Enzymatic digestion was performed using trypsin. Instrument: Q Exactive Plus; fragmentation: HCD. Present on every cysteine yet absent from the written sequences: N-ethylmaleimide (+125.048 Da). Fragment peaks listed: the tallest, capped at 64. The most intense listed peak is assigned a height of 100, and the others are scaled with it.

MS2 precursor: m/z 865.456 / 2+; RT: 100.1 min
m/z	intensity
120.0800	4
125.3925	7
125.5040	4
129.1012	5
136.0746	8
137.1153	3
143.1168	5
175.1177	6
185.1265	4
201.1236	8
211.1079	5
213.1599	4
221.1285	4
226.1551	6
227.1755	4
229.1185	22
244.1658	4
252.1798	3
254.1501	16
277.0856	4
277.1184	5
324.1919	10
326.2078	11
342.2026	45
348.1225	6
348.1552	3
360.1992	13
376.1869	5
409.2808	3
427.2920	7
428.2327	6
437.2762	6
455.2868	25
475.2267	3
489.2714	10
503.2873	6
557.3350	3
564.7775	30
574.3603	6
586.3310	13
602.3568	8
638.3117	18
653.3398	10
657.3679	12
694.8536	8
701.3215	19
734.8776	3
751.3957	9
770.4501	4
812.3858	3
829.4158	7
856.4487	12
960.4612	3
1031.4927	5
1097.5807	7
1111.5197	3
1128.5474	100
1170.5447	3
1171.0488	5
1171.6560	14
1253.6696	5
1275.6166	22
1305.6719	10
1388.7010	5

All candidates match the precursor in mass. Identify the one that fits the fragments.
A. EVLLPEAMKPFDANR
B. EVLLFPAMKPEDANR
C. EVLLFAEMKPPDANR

Answer: B
Matching the b and y ions to the spectrum gives 11 for A, 19 for B and 14 for C.

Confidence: 99%
Ions assigned: [(1128.55, "y10"), (342.20, "b3"), (564.78, "y10(2+)"), (455.29, "b4"), (1275.62, "y11"), (229.12, "b2"), (701.32, "y6"), (638.31, "y11(2+)"), (360.20, "y3"), (856.45, "precursor-H2O(2+)"), (324.19, "b3-H2O"), (751.40, "y13(2+)"), (602.36, "b5"), (201.12, "a2"), (694.85, "y12(2+)"), (427.29, "a4"), (829.42, "y7"), (437.28, "b4-H2O"), (226.16, "internal-KP"), (175.12, "y1"), (574.36, "a5"), (428.23, "internal-PAMK"), (1388.70, "y12"), (1031.49, "y9"), (211.11, "b2-H2O"), (227.18, "internal-LL"), (120.08, "imm(F)"), (770.45, "b7"), (213.16, "internal-VL"), (960.46, "y8"), (475.23, "y4"), (812.39, "y7-NH3"), (1111.52, "y10-NH3")]